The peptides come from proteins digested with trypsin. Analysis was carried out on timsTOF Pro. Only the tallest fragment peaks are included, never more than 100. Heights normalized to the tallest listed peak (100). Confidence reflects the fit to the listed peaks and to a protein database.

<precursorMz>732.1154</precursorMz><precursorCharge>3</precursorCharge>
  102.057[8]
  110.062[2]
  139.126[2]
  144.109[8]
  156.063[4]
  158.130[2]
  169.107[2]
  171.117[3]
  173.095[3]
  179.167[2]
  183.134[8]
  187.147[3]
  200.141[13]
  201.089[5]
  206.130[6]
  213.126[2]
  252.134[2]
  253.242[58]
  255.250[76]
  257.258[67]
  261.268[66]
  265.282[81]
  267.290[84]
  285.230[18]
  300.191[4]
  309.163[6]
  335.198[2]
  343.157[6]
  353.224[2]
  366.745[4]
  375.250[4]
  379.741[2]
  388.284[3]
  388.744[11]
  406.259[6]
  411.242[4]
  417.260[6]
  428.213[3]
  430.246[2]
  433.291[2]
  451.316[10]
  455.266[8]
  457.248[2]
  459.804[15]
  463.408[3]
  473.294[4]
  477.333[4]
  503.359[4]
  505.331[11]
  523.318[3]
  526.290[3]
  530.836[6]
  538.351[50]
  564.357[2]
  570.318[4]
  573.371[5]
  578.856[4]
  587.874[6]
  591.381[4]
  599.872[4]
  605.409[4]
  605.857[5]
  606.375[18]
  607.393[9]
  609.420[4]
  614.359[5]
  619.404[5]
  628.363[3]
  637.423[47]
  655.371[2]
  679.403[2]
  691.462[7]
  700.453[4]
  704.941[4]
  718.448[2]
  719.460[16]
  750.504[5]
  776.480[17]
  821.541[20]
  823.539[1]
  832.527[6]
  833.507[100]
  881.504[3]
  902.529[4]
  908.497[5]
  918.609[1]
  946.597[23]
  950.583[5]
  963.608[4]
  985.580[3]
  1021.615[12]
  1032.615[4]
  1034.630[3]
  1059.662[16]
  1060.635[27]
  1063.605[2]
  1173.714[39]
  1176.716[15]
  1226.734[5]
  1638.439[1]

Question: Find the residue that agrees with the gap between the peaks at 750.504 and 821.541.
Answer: The spacing of 71.037 matches alanine (A), whose residue mass is 71.037.

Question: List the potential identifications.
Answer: [TMTpro]-TVTIGGINIAEALVSK[TMTpro] - 99%

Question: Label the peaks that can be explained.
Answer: 300.19 is int LVS, 366.75 is y4-18^2, 406.26 is b1, 428.21 is int NIAE, 451.32 is y1, 477.33 is a2, 505.33 is b2, 538.35 is y2, 606.38 is b3, 619.40 is y3-18, 637.42 is y3, 691.46 is a4, 719.46 is b4, 750.50 is y4, 776.48 is b5, 821.54 is y5, 833.51 is b6, 946.60 is b7, 950.58 is y6, 1021.62 is y7, 1060.64 is b8, 1173.71 is b9, 1226.73 is b10-18